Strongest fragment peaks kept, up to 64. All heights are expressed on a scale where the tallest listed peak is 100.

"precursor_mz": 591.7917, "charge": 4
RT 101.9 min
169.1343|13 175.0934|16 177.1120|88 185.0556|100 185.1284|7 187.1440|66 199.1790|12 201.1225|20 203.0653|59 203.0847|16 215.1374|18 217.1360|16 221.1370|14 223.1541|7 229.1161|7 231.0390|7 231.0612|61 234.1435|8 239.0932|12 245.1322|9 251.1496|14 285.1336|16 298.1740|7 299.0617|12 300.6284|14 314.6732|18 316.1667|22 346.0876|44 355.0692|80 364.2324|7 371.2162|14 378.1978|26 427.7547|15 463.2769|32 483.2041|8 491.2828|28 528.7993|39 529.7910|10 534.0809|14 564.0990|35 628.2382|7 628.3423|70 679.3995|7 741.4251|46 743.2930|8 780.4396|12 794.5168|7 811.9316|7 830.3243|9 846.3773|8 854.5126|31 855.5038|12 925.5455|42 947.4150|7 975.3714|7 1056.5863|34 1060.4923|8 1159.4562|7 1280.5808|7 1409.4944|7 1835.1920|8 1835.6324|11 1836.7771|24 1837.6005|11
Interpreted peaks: 234.1435 y2; 378.1978 y4; 491.2828 y5; 628.3423 y6; 314.6732 y6 2+; 741.4251 y7; 371.2162 y7 2+; 854.5126 y8; 427.7547 y8 2+; 925.5455 y9; 463.2769 y9 2+; 1056.5863 y10; 528.7993 y10 2+; 231.0612 b2; 346.0876 b3; 743.2930 b6; 830.3243 b7; 203.0653 a2; 185.1284 internal AL; 187.1440 internal TI-CO; 201.1225 internal DL-CO; 203.0847 internal MA; 215.1374 internal TI; 217.1360 internal IM-CO; 223.1541 internal IH-CO; 229.1161 internal DL; 245.1322 internal IM; 251.1496 internal IH; 285.1336 internal FH; 316.1667 internal IMA; 364.2324 internal LIH
Putative IDs:
- DDDLFHSYTTIMALIHLGSSK	0.99
Formula: C105H162N26O34S | Precursor mass error: -3.8 ppm | Explained intensity: 58% | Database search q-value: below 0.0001 | Source protein: F-box only protein 22 (FBXO22, Q8NEZ5) | Residues: 383-403 | Precursor neutral mass: 2363.138 Da

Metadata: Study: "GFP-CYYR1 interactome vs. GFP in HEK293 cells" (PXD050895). Species of origin: Homo sapiens. The sample: strain: HEK293; material: cell lysate; extract: GFP-Trap affinity pull-down. Peptides were generated by digestion with trypsin. Setup: Q Exactive HF-X, HCD.